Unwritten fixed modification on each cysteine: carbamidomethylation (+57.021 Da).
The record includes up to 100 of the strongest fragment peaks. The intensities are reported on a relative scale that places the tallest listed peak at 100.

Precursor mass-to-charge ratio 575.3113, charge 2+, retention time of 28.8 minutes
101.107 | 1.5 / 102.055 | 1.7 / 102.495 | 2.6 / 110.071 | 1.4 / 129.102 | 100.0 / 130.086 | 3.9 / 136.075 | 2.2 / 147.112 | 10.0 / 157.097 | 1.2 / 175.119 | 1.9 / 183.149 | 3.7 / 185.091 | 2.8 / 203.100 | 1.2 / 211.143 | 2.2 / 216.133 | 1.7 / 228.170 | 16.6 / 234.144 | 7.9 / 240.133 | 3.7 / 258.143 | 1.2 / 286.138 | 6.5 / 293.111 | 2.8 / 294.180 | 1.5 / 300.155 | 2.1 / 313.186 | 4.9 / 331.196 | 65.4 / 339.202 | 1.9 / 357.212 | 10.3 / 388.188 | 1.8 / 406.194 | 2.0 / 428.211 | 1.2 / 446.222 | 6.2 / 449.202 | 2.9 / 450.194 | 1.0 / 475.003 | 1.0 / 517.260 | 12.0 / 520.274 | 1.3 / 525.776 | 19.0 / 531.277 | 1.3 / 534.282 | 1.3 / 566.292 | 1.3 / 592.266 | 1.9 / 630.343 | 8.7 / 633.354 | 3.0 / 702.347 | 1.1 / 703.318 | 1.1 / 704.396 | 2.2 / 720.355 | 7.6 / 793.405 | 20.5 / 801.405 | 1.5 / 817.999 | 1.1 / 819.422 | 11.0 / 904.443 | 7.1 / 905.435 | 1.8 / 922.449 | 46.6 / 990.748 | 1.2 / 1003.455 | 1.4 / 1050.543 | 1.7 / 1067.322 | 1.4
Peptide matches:
1. VKEYLADPSK, probability 99%
PTMs: none
Chemical formula: C52H84N12O17
Monoisotopic mass: 1148.6077 Da
Intensity explained: 89%
Bonds covered: 9 of 9
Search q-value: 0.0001
Precursor neutral mass: 1148.608 Da
Residues the ladder does not order: none
Annotation: y1 147.112; y2 234.144; y3 331.196; y4 446.222; y5 517.260; y6 630.343; y7 793.405; y8 922.449; y9 1050.543; y9^2 525.776; b2 228.170; b3 357.212; b4 520.274; b5 633.354; b6 704.396; b7 819.422; y1-H2O 129.102; y1-NH3 130.086; y2-H2O 216.133; y3-H2O 313.186; y4-H2O 428.211; y8-H2O 904.443; b2-NH3 211.143; b3-H2O 339.202; b7-H2O 801.405; internal PS-CO 157.097; internal PS 185.091; internal KE-H2O 240.133; internal KE 258.143; internal EY 293.111; internal LAD 300.155; internal EYL-H2O 388.188; internal EYL 406.194; immonium K 101.107; immonium E 102.055; immonium Y 136.075

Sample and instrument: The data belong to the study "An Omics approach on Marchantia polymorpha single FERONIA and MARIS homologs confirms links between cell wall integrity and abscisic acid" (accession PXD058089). Sample organism: Marchantia polymorpha. Sample details: run type: fraction series; material: thallus with rhizoids; pooled conditions: Tak-1, Tak-2, Mpfer-1, Mpmri-1; extract: strong cation exchange fractionation; fraction: SCX fraction 7. The proteins had been digested by trypsin. Run on Q Exactive Plus, fragmented with HCD.